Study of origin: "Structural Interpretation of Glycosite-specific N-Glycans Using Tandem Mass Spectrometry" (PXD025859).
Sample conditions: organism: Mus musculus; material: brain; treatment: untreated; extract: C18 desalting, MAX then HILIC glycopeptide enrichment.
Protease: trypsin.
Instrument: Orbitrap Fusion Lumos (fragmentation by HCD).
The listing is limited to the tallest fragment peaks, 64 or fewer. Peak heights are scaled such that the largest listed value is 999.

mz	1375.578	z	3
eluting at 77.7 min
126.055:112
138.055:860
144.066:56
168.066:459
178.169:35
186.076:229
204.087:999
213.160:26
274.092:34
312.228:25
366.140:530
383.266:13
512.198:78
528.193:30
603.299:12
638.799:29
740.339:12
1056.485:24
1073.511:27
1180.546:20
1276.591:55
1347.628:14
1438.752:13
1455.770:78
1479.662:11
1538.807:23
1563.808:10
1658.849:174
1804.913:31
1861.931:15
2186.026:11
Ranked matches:
  VLVAPPSEEANTTK, glycosylated (about 2669 Da of glycan, composition uncertain)	good
Peak annotations: 138.055 -> HexNAc fragment oxonium; 144.066 -> HexNAc fragment oxonium; 168.066 -> HexNAc-2H2O oxonium; 186.076 -> HexNAc-H2O oxonium; 204.087 -> HexNAc oxonium; 213.160 -> b2; 274.092 -> NeuAc-H2O oxonium; 312.228 -> b3; 366.140 -> HexHexNAc oxonium; 383.266 -> b4; 512.198 -> HexHexNAcFuc oxonium; 528.193 -> Hex2HexNAc oxonium; 1056.485 -> y10-NH3; 1073.511 -> y10; 1455.770 -> Y0; 1658.849 -> Y1; 1804.913 -> Y1+Fuc; 1861.931 -> Y2; 2186.026 -> Y4